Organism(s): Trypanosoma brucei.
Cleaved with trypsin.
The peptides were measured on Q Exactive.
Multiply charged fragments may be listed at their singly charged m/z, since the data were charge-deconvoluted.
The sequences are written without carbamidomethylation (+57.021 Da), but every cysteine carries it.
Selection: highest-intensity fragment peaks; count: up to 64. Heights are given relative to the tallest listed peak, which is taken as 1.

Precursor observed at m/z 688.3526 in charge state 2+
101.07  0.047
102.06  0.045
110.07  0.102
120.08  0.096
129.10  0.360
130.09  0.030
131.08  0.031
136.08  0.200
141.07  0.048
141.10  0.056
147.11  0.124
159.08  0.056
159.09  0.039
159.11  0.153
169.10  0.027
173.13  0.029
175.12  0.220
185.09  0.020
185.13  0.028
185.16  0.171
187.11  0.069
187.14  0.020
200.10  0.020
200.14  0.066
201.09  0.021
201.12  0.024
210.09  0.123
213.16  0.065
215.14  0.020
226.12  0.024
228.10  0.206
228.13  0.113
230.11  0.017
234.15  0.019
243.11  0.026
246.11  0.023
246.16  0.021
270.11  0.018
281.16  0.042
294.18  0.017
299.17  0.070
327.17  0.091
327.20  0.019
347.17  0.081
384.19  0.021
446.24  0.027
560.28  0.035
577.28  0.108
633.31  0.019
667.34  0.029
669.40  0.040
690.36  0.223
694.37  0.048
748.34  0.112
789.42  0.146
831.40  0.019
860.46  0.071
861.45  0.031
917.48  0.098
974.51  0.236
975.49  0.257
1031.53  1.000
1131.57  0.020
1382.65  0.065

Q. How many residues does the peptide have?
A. 15 residues in total.

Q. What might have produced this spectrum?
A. GTSVGGGAVLMVGDR (99%)

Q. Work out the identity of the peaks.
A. y1 +R = 175.12; y3 +GD = 347.17; y4 +V = 446.24; y5 +M = 577.28; y6 +L = 690.36; y7 +V = 789.42; y8 +A = 860.46; y9 +G = 917.48; y10 +G = 974.51; y11 +G = 1031.53; b2 +GT = 159.08; b3 +S = 246.11; b2-H2O = 141.07; b3-H2O = 228.10; b4-H2O = 327.17; b5-H2O = 384.19; a2 = 131.08; SV-CO internal = 159.11; SV-H2O internal = 169.10; VL-CO internal = 185.16; SV internal = 187.11; VL internal = 213.16; GAV internal = 228.13; GGGA internal = 243.11

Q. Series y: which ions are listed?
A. y1, y3, y4, y5, y6, y7, y8, y9, y10 and y11.

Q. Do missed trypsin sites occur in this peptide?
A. None present.

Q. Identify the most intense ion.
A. m/z 1031.53, ion y11, the last 11 residues (GGGAVLMVGDR), charge 1+.